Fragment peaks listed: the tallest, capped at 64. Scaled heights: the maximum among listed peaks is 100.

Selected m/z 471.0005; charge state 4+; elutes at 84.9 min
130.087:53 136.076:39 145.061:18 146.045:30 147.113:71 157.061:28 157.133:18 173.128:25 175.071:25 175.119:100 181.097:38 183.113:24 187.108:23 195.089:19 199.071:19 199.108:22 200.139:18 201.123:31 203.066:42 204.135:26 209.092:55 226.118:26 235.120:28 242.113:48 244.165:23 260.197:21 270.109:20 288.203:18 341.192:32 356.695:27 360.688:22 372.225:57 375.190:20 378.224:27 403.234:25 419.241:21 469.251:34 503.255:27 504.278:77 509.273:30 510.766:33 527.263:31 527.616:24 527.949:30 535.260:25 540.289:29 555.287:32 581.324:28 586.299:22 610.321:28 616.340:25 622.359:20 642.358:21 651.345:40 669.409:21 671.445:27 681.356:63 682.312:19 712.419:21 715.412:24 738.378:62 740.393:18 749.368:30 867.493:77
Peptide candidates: {"NK[+58.0055]PHVNIGTIGHVDHGK": "65%"}
Matched peaks: {"130.09": "y1-NH3", "147.11": "y1", "187.11": "y2-NH3", "204.14": "y2", "341.19": "y3", "375.19": "y7(2+)", "510.77": "y10(2+)", "527.62": "y15(3+)", "527.95": "y15(3+) 13C", "535.26": "b4", "555.29": "y5", "749.37": "y7"}

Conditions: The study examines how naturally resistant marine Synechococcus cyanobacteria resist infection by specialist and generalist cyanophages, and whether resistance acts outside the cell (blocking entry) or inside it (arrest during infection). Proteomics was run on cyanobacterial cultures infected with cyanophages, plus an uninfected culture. Enzymatic digestion was performed using trypsin. Fragmentation was carried out by HCD, with Q Exactive as the instrument.